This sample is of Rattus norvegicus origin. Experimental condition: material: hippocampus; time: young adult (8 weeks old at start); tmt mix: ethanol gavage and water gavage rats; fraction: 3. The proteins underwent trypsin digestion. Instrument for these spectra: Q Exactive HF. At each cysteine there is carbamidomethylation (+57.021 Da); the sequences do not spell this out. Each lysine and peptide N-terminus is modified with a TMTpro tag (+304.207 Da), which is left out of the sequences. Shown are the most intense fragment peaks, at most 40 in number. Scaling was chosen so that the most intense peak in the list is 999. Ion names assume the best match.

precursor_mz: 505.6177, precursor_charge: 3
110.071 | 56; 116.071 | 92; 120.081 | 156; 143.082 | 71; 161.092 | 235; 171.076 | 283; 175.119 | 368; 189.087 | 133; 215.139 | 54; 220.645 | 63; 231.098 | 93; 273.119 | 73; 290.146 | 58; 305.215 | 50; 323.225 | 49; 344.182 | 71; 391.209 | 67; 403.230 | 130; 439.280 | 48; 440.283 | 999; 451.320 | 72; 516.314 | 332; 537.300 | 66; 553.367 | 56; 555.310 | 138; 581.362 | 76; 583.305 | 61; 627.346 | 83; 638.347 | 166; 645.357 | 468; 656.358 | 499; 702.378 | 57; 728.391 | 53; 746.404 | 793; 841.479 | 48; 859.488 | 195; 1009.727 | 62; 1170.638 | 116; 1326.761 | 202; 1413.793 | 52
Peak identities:
y1 +R	175.12
y2 +D	290.15
y3 +I	403.23
y4 +L	516.31
y5 +E	645.36
y6 +T	746.40
y7 +L	859.49
b3 +TSY	656.36
y2-NH3	273.12
y5-H2O	627.35
y6-H2O	728.39
y7-H2O	841.48
b3-H2O	638.35
int. LT	215.14
int. TE	231.10
int. LTE	344.18
tag ion	305.22
Peptide: TSYLTELIDR (confidence 99%)
Modified residues: only the fixed ones; Formula: C61[13C]7H112N14[15N]2O22; Mass error: +0.0 ppm; Explained intensity: 52%; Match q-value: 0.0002; Order not shown by the fragments: T1-Y3